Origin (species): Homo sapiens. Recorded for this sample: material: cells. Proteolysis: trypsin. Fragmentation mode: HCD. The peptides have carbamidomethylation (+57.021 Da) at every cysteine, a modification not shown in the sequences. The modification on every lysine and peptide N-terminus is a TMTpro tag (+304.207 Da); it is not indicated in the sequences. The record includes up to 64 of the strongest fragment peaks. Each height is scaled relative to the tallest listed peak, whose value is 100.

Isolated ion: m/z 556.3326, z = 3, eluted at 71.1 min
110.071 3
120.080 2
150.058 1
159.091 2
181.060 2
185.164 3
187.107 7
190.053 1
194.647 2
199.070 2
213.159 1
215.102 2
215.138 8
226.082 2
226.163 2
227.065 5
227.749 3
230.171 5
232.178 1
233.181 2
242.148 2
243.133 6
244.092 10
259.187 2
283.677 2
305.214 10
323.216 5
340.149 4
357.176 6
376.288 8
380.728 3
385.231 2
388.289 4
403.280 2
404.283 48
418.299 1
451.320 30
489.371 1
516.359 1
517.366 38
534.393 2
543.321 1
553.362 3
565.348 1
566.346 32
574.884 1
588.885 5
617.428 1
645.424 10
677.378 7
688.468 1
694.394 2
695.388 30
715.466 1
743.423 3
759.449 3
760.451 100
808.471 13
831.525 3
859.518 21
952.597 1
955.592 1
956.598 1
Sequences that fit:
- VIQDVLEDK (99%)
Elemental formula: C62[13C]14H129N13[15N]4O23
Error: -2.3 ppm
Protein match: Ras GTPase-activating-like protein IQGAP3 (IQGAP3, Q86VI3)
Taxon: Homo sapiens
Neutral mass: 1665.976 Da
Identified fragments:
185.16	int. VL-CO
187.11	int. DV-CO
213.16	int. VL
215.10	int. DV
215.14	int. LE-CO
226.16	y1²⁺
242.15	int. IQ
243.13	int. LE
244.09	int. QD
283.68	y2²⁺
305.21	cleaved tag
357.18	int. IQD
376.29	a1
404.28	b1
451.32	y1
489.37	a2
517.37	b2
566.35	y2
617.43	a3
645.42	b3
677.38	y3-H2O
695.39	y3
743.42	b4-NH3
760.45	b4
808.47	y4
831.53	a5
859.52	b5